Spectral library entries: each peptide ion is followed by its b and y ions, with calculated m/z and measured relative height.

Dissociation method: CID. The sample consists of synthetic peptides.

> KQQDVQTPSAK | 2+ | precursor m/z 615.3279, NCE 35
218.150 3 y2
252.145 1 y5++
257.161 7 b2
300.161 1 b5++
305.182 7 y3
316.174 1 y6++
385.219 9 b3
402.235 67 y4
414.714 2 b7++
500.246 36 b4
503.282 45 y5
506.757 2 b9++
542.275 100 b10++
551.280 28 y10++
599.315 17 b5
631.341 29 y6
727.373 17 b6
730.409 59 y7
828.421 44 b7
845.436 39 y8
925.474 2 b8
973.495 55 y9
1012.506 6 b9
1083.543 29 b10
1101.553 67 y10

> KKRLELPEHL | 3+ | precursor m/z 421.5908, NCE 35
129.102 8 b2++
132.102 6 y1
207.153 1 b3++
248.132 4 y4++
257.197 1 b2
263.695 1 b4++
269.161 10 y2
304.674 2 y5++
328.216 5 b5++
369.195 1 y6++
398.203 1 y3
413.298 25 b3
425.737 1 y7++
433.285 3 b7++
495.256 16 y4
497.806 38 b8++
503.788 8 y8++
566.335 100 b9++
567.835 66 y9++
608.340 4 y5
655.425 7 b5
737.383 1 y6
768.509 1 b6
850.467 1 y7
865.562 1 b7
994.604 1 b8

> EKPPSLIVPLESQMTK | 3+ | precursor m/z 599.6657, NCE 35
190.104 1 y3++
226.629 1 b4++
248.160 1 y2
258.145 1 b2
270.145 1 b5++
355.198 1 b3
362.171 1 y6++
379.201 1 y3
383.229 5 b7++
418.713 4 y7++
432.763 27 b8++
452.250 1 b4
467.239 100 y8++
481.289 2 b9++
507.260 3 y4
516.773 18 y9++
537.832 6 b10++
539.282 1 b5
573.315 2 y10++
594.292 3 y5
629.857 1 y11++
645.869 3 b12++
652.366 2 b6
673.373 1 y12++
709.898 2 b13++
723.334 5 y6
765.451 12 b7
770.426 5 y14++
775.418 7 b14++
825.942 6 b15++
834.474 2 y15++
836.418 2 y7
864.519 30 b8
933.471 69 y8
961.572 1 b9
1032.539 3 y9
1074.656 1 b10
1145.623 1 y10
1290.730 1 b12
1418.789 1 b13

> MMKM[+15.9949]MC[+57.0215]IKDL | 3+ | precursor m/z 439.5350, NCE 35
132.102 3 y1
188.116 1 y3++
196.095 1 b3++
244.658 1 y4++
247.129 3 y2
263.088 4 b2
269.613 1 b4++
324.673 4 y5++
335.133 1 b5++
375.224 7 y3
390.193 4 y6++
391.183 3 b3
415.148 5 b6++
463.711 2 y7++
488.308 10 y4
527.758 45 y8++
535.738 3 b8++
538.219 3 b4
593.251 100 b9++
593.279 100 y9++
648.339 7 y5
669.259 1 b5
779.379 1 y6
829.290 1 b6
926.414 1 y7
942.374 1 b7
1054.509 1 y8

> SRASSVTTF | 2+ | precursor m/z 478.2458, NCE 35
166.086 42 y1
244.140 3 b2
245.124 1 b5++
267.134 55 y2
294.659 1 b6++
315.178 1 b3
345.182 1 b7++
368.182 43 y3
395.706 47 b8++
402.210 6 b4
467.250 3 y4
489.242 4 b5
554.282 4 y5
588.310 58 b6
641.314 1 y6
689.358 69 b7
712.351 3 y7
790.405 100 b8

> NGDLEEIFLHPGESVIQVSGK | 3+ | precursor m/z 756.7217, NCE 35
287.099 23 b3
291.166 2 y3
316.192 1 y6++
390.235 2 y4
400.183 20 b4
409.243 1 y8++
518.293 4 y5
529.225 18 b5
550.801 67 y11++
584.785 10 b10++
619.330 91 y12++
631.377 11 y6
633.312 3 b11++
658.268 12 b6
661.822 5 b12++
675.872 37 y13++
726.344 7 b13++
730.446 3 y7
749.407 91 y14++
769.860 3 b14++
771.352 15 b7
805.949 100 y15++
817.478 5 y8
819.394 6 b15++
875.936 1 b16++
918.420 10 b8
939.965 3 b17++
946.520 2 y9
989.499 3 b18++
1003.542 8 y10
1031.504 14 b9
1100.595 29 y11
1168.563 17 b10
1237.654 2 y12
1265.616 1 b11
1868.975 1 y17

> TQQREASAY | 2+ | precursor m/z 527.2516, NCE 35
182.081 50 y1
230.114 24 b2
253.118 34 y2
322.162 2 b5++
340.150 19 y3
348.669 1 y6++
357.680 8 b6++
358.172 3 b3
401.196 21 b7++
411.187 7 y4
436.715 100 b8++
476.728 5 y8++
514.273 30 b4
540.230 18 y5
643.316 18 b5
696.331 18 y6
714.353 51 b6
801.385 51 b7
824.390 43 y7
872.422 82 b8

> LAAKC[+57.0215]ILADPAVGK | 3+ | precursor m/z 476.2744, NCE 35
147.113 1 y1
185.128 6 b2
204.134 2 y2
236.150 6 y5++
256.166 1 b3
293.663 3 y6++
303.203 2 y3
329.182 10 y7++
329.191 10 b6++
374.240 1 y4
384.261 1 b4
385.724 38 y8++
385.733 38 b7++
421.252 17 b8++
442.266 1 y9++
471.293 17 y5
522.281 1 y10++
527.292 1 b10++
544.291 1 b5
562.810 2 b11++
586.320 26 y6
586.329 26 y11++
612.344 3 b12++
621.847 29 y12++
657.357 100 y7
657.366 100 y13++
657.375 100 b6
770.441 12 y8
770.459 12 b7
841.496 2 b8
956.523 1 b9
1043.555 1 y10
1124.613 1 b11

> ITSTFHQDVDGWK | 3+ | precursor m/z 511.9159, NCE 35
147.113 1 y1
167.100 1 y2++
215.139 6 b2
253.124 1 y4++
302.171 1 b3
333.192 1 y2
344.177 1 b6++
360.172 1 y6++
390.214 2 y3
403.219 1 b4
408.206 1 b7++
424.201 1 y7++
492.730 11 y8++
505.241 6 y4
550.287 1 b5
566.265 3 y9++
572.767 1 b10++
601.278 1 b11++
604.309 1 y5
616.788 3 y10++
660.304 100 y11++
687.346 1 b6
694.318 1 b12++
710.828 20 y12++
719.336 1 y6
815.405 1 b7
847.394 1 y7
930.432 1 b8
984.453 1 y8
1131.522 1 y9
1144.527 1 b10
1232.569 1 y10

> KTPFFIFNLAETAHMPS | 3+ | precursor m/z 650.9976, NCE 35
203.103 9 y2
230.150 1 b2
236.105 1 y4++
311.173 1 b5++
322.147 2 y6++
327.203 1 b3
334.143 4 y3
367.715 1 b6++
386.668 1 y7++
422.187 4 y8++
441.250 7 b7++
471.202 9 y4
474.271 2 b4
478.729 2 y9++
498.271 6 b8++
535.750 3 y10++
542.239 24 y5
554.813 19 b9++
590.332 16 b10++
609.285 6 y11++
621.340 6 b5
643.287 15 y6
654.853 1 b11++
665.827 2 y12++
705.377 14 b12++
734.424 6 b6
739.361 6 y13++
740.895 9 b13++
772.329 30 y7
809.425 35 b14++
843.367 22 y8
861.421 6 y15++
874.945 100 b15++
881.492 4 b7
911.945 3 y16++
956.451 2 y9
995.535 7 b8
1070.494 1 y10
1108.619 4 b9
1179.656 2 b10
1217.562 1 y11
1308.699 1 b11
1330.646 1 y12
1477.714 1 y13
1480.783 1 b13

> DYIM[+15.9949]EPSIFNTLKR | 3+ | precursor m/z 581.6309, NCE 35
175.119 1 y1
259.176 1 y4++
279.098 13 b2
303.214 1 y2
316.198 1 y5++
392.182 5 b3
416.298 1 y3
446.274 1 y7++
517.346 1 y4
602.838 20 y10++
631.389 1 y5
668.260 3 b5
676.356 100 y11++
732.898 73 y12++
765.312 1 b6
778.457 1 y6
784.887 1 b13++
814.429 1 y13++
852.344 1 b7
891.541 1 y7
965.428 1 b8
978.573 1 y8
1075.626 1 y9
1112.497 1 b9
1204.668 1 y10

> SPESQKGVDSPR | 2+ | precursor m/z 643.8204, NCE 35
185.092 1 b2
272.172 6 y2
314.135 10 b3
329.164 4 b6++
359.204 100 y3
379.711 2 y7++
401.167 5 b4
407.209 1 b8++
474.231 16 y4
487.257 23 y9++
508.238 1 b10++
529.225 15 b5
551.778 22 y10++
556.765 2 b11++
573.299 8 y5
600.304 22 y11++
630.321 84 y6
657.320 9 b6
714.342 4 b7
758.416 35 y7
813.410 9 b8
886.474 11 y8
928.437 84 b9
973.506 37 y9
1015.469 5 b10
1102.549 7 y10
1112.522 1 b11